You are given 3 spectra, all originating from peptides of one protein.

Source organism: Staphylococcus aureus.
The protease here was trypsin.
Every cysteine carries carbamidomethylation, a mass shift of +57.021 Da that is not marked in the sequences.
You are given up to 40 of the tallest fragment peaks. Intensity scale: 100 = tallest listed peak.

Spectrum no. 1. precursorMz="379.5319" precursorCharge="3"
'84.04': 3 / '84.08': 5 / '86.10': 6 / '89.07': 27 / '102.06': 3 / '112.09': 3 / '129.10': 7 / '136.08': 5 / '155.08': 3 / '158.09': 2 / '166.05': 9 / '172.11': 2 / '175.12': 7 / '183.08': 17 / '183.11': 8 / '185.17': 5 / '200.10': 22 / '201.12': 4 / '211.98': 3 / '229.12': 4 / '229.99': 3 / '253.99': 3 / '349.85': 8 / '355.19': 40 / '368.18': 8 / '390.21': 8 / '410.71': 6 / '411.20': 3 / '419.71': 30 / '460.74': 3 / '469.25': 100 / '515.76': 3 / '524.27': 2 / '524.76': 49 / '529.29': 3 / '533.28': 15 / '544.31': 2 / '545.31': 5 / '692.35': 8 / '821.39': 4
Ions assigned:
* 175.12 = y1
* 390.21 = y4
* 355.19 = y6^2
* 419.71 = y7^2
* 469.25 = y8^2
* 533.28 = y9^2
* 200.10 = b2
* 158.09 = y1-NH3
* 529.29 = y5-NH3
* 692.35 = y6-NH3
* 821.39 = y7-NH3
* 410.71 = y7-H2O^2
* 411.20 = y7-NH3^2
* 460.74 = y8-NH3^2
* 524.27 = y9-H2O^2
* 524.76 = y9-NH3^2
* 183.08 = b2-NH3
* 172.11 = a2
* 201.12 = internal VE-CO
* 229.12 = internal VE
* 84.04 = immonium E-H2O
* 102.06 = immonium E
* 112.09 = immonium R-NH3
* 136.08 = immonium Y
Top candidate: AQVEYRGTGR (99%)

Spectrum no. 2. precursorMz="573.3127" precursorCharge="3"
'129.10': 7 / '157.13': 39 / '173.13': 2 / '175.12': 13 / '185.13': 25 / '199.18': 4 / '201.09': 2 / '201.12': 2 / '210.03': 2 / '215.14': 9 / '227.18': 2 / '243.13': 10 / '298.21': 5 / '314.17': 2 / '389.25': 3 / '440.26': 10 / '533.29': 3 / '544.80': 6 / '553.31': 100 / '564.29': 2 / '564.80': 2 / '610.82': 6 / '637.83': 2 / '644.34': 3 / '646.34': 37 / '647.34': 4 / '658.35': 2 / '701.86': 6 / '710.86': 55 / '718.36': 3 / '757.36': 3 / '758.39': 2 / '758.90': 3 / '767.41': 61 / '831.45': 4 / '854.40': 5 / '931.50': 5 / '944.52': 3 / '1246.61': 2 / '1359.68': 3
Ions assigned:
* 175.12 = y1
* 440.26 = y7^2
* 553.31 = y9^2
* 610.82 = y10^2
* 646.34 = y11^2
* 710.86 = y12^2
* 767.41 = y13^2
* 185.13 = b2
* 298.21 = b3
* 544.80 = y9-NH3^2
* 637.83 = y11-NH3^2
* 701.86 = y12-H2O^2
* 758.39 = y13-H2O^2
* 758.90 = y13-NH3^2
* 157.13 = a2
* 173.13 = internal SL-CO
* 199.18 = internal LL-CO
* 201.09 = internal EA
* 201.12 = internal SL
* 215.14 = internal LE-CO
* 227.18 = internal LL
* 243.13 = internal LE
* 314.17 = internal LEA
Top candidate: ALLEADPEYRGSLKR (99%)

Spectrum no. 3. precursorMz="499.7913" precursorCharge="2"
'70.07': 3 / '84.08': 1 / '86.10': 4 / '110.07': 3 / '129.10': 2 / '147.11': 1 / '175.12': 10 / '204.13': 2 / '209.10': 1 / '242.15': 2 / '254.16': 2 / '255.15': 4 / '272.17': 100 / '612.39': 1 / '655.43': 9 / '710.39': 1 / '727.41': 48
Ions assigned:
* 175.12 = y1
* 272.17 = y2
* 242.15 = b3
* 612.39 = b6
* 727.41 = b7
* 254.16 = y2-H2O
* 255.15 = y2-NH3
* 710.39 = b7-NH3
* 70.07 = immonium P
* 86.10 = immonium L/I
Top candidate: AGLLTRDPR (98%)

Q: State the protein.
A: Small ribosomal subunit protein uS9 (rpsI, P66645).

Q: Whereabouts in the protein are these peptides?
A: AQVEYRGTGR (2-11), ALLEADPEYRGSLKR (86-100), AGLLTRDPR (101-109).

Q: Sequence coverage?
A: The peptides include 34 of the 130 residues of the protein (26%).